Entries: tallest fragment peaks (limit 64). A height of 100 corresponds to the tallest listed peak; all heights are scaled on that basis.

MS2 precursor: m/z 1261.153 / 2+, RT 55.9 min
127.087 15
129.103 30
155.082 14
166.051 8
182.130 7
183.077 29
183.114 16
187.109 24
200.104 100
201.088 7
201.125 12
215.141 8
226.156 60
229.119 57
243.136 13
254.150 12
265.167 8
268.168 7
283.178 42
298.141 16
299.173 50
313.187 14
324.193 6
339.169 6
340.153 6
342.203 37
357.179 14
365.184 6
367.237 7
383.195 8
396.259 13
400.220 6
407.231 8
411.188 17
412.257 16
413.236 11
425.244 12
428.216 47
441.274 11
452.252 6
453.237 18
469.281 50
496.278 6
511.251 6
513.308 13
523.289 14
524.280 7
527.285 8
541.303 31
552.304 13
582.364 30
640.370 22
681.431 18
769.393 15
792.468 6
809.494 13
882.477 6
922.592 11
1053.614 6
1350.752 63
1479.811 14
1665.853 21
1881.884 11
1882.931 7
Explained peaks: 187.109 is y2, 412.257 is y4, 469.281 is y5, 582.364 is y6, 681.431 is y7, 809.494 is y8, 1053.614 is y10, 1350.752 is y13, 1479.811 is y14, 1665.853 is y16, 200.104 is b2, 299.173 is b3, 428.216 is b4, 541.303 is b5, 640.370 is b6, 452.252 is y5-NH3, 792.468 is y8-NH3, 183.077 is b2-NH3, 411.188 is b4-NH3, 523.289 is b5-H2O, 524.280 is b5-NH3, 400.220 is a4, 513.308 is a5, 127.087 is GP-CO internal, 155.082 is GP internal, 183.114 is VT-H2O internal, 201.088 is AE internal, 201.125 is VT internal, 215.141 is EI-CO internal, 226.156 is PK internal, 229.119 is VE internal, 243.136 is EI internal, 268.168 is LGP internal, 283.178 is GPK internal, 298.141 is EPA internal, 324.193 is VEI-H2O internal, 339.169 is QVE-H2O internal, 342.203 is VEI internal, 357.179 is QVE internal, 367.237 is VLGP internal, 396.259 is LGPK internal, 441.274 is VEIV internal
Sequence: AQVEIVTDGEEPAEMIQVLGPKPA - confident, 99%
Mods: none; Elemental formula: C110H181N27O38S; Calculated monoisotopic mass: 2520.2782 Da; Explained intensity: 81%; Taxon: Homo sapiens; Stretches of unproven order: A1-Q2, T7-D8, G9-E10, P12-E14, M15-I16, P21-K22, P23-A24

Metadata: Sample source (organism): Homo sapiens. MS2 fragmentation method: HCD.